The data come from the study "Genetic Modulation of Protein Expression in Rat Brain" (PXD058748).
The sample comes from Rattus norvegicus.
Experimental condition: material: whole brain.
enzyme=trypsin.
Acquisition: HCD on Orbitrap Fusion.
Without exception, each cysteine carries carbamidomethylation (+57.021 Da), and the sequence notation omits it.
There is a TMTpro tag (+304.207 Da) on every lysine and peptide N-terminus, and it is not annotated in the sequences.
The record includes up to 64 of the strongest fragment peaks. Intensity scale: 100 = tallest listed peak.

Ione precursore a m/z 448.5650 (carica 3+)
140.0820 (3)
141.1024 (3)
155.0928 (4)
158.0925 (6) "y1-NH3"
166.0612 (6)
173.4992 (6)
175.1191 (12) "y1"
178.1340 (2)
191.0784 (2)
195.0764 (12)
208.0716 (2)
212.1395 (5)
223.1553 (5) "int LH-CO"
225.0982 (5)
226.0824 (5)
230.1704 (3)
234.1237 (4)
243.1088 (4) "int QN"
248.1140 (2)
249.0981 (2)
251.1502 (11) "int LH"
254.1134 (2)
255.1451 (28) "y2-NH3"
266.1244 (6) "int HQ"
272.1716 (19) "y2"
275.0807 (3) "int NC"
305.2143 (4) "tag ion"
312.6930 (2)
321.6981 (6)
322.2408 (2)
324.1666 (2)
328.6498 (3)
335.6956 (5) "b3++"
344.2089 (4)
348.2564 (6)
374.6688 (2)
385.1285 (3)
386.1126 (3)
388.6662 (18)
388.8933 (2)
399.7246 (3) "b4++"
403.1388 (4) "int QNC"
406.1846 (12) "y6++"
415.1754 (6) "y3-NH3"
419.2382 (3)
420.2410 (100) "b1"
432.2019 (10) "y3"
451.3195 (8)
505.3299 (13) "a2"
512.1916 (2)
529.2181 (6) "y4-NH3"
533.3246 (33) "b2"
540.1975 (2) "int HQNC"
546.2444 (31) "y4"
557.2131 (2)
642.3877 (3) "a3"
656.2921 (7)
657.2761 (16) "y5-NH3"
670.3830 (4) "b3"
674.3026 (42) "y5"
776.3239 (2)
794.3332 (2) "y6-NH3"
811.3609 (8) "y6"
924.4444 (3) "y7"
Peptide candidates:
1. DLHQNCPR (99%)
Modified residues: only the fixed ones | Calculated monoisotopic mass: 1342.6737 Da | Mass error: -0.4 ppm | Intensity explained: 74% | Backbone bonds with an ion: 7 of 7 | Order not shown by the fragments: none